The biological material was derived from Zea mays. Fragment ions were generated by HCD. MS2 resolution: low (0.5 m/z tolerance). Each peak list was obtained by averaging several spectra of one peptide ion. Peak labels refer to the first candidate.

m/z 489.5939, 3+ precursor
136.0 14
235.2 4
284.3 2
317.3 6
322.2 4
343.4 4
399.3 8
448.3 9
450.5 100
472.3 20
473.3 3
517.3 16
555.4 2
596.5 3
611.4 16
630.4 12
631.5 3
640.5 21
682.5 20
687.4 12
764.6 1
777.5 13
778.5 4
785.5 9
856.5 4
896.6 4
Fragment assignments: 472.3: b4 | 682.5: y6 | 611.4: y5 | 136.0: Y immonium | 448.3: y4 | 785.5: b7 | 896.6: y8 | 856.5: b8 | 473.3: b4 isotope
Possible sequences: {"RPSMVDVAYTLSK": "99%"}
Monoisotopic mass: 1465.7599 Da
Cleavages seen: 5 of 12